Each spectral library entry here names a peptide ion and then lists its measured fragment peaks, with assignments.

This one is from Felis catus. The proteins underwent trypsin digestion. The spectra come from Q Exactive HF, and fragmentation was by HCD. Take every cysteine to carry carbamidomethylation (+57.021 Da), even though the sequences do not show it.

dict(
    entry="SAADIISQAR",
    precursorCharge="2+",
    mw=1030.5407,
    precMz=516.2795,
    peaks=[(159.077, 1000, "b2"), (131.082, 811, "a2"), (86.097, 744, "Imm-L/I"), (574.332, 685, "y5"), (461.247, 496, "y4"), (175.119, 357, "y1"), (687.416, 308, "y6"), (345.141, 304, "b4"), (802.443, 285, "y7"), (873.480, 239, "y8"), (230.114, 155, "b3"), (199.181, 152, "internal-II-CO"), (72.082, 138), (201.124, 130, "internal-IS"), (258.110, 85, "internal-AAD"), (300.156, 83, "internal-ADI"), (185.092, 83), (136.076, 75), (87.056, 71), (202.082, 68), (246.155, 65, "y2"), (187.072, 64, "internal-AD"), (806.403, 63), (147.113, 63), (227.175, 60, "internal-II"), (374.214, 60, "y3"), (327.130, 57, "b4-H2O"), (444.220, 56, "y4-NH3"), (430.232, 55, "a5"), (158.092, 55, "y1-NH3"), (761.369, 45), (229.132, 44, "y2-NH3"), (101.072, 43, "Imm-Q"), (227.140, 43), (129.103, 43), (458.225, 42, "b5"), (216.098, 42, "internal-SQ"), (115.087, 40), (212.104, 40, "b3-H2O"), (602.368, 39)]
)
P(correct): 0.99

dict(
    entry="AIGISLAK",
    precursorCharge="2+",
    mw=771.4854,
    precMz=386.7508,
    peaks=[(86.097, 1000, "Imm-L/I"), (157.134, 590, "a2"), (175.119, 127), (588.371, 123, "y6"), (147.113, 99, "y1"), (218.150, 97, "y2"), (185.128, 89, "b2"), (258.145, 86, "internal-GIS"), (70.066, 84), (199.181, 75), (72.082, 67), (129.102, 67, "y1-H2O"), (418.266, 58, "y4"), (240.135, 51, "internal-GIS-H2O"), (84.082, 49, "Imm-K-NH3"), (201.124, 48, "y2-NH3"), (171.113, 44, "internal-IG"), (120.081, 43), (143.118, 38, "internal-IG-CO"), (353.219, 36), (545.320, 35), (139.018, 33), (331.233, 33, "y3"), (158.092, 31), (130.087, 30, "y1-NH3"), (546.306, 29), (311.173, 28), (187.145, 25), (329.183, 25), (173.129, 24), (242.150, 23, "b3"), (658.402, 23), (131.118, 21), (227.177, 21), (200.140, 19, "y2-H2O"), (215.114, 18), (87.056, 12), (325.225, 11), (84.045, 11), (119.050, 11)]
)
P(correct): 0.95
Next best: ALGISLAK, 0.05